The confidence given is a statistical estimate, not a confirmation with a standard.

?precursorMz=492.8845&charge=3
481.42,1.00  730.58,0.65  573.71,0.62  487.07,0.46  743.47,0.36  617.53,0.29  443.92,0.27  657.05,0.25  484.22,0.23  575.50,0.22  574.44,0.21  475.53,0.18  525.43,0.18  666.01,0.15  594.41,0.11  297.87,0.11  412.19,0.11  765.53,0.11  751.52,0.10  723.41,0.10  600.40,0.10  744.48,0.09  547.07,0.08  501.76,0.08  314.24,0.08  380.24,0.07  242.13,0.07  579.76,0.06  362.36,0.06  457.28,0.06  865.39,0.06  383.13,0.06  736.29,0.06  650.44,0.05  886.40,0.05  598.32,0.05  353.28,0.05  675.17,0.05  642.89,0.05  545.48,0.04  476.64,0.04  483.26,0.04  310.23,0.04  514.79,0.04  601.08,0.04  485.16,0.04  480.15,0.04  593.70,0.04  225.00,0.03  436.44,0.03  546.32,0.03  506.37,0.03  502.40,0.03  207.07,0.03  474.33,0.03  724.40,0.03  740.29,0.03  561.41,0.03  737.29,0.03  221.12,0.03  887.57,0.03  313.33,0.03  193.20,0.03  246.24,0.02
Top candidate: QDSPYYEHFYK
Probability correct: 99%
Other candidates: n/a
PTMs: none
Molecular formula: C70H89N15O21
Precursor error: -2.8 ppm
Backbone bonds with an ion: 8 of 10
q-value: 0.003
Organism: Magallana gigas
Residues the ladder does not order: Q1-D2, Y10-K11
Assigned peaks:
481.42,1.00(unassigned)  730.58,0.65(unassigned)  573.71,0.62(y(8)^2+)  487.07,0.46(prec-H2O^3+)  743.47,0.36(unassigned)  617.53,0.29(y(9)^2+)  443.92,0.27(y(6)^2+)  657.05,0.25(b(10)-H2O^2+)  484.22,0.23(unassigned)  575.50,0.22(b(9)-H2O^2+)  574.44,0.21(unassigned)  475.53,0.18(unassigned)  525.43,0.18(y(7)^2+)  666.01,0.15(b(10)^2+ or y(10)-H2O^2+)  594.41,0.11(y(4))  297.87,0.11(y(4)^2+)  412.19,0.11(y(9)^3+)  765.53,0.11(unassigned)  751.52,0.10(unassigned)  723.41,0.10(y(5))  600.40,0.10(unassigned)  744.48,0.09(unassigned)  547.07,0.08(unassigned)  501.76,0.08(unassigned)  314.24,0.08(unassigned)  380.24,0.07(unassigned)  242.13,0.07(unassigned)  579.76,0.06(unassigned)  362.36,0.06(y(5)^2+)  457.28,0.06(y(3))  865.39,0.06(unassigned)  383.13,0.06(unassigned)  736.29,0.06(unassigned)  650.44,0.05(unassigned)  886.40,0.05(y(6))  598.32,0.05(unassigned)  353.28,0.05(unassigned)  675.17,0.05(unassigned)  642.89,0.05(unassigned)  545.48,0.04(unassigned)  476.64,0.04(unassigned)  483.26,0.04(unassigned)  310.23,0.04(y(2))  514.79,0.04(unassigned)  601.08,0.04(unassigned)  485.16,0.04(unassigned)  480.15,0.04(unassigned)  593.70,0.04(unassigned)  225.00,0.03(unassigned)  436.44,0.03(unassigned)  546.32,0.03(unassigned)  506.37,0.03(unassigned)  502.40,0.03(unassigned)  207.07,0.03(unassigned)  474.33,0.03(unassigned)  724.40,0.03(y(5) 13C)  740.29,0.03(unassigned)  561.41,0.03(unassigned)  737.29,0.03(unassigned)  221.12,0.03(unassigned)  887.57,0.03(y(6) 13C)  313.33,0.03(unassigned)  193.20,0.03(unassigned)  246.24,0.02(unassigned)

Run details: Sampled organism(s): Magallana gigas. The study asks how hypoxia-reoxygenation stress changes mitochondrial function and the mitochondrial proteome and phosphoproteome of the hypoxia-tolerant Pacific oyster. Gill mitochondria from oysters exposed to normoxia (control), 24 h hypoxia, or hypoxia followed by 1 h reoxygenation were analysed. Total mitochondrial proteome (n=3 per condition) and phosphoprotein-enriched fractions (n=5 per condition) were measured. Sample details: material: gill mitochondria. Proteins were cut into peptides with trypsin. Fragmented using CID. Fragment tolerance: 0.5 m/z.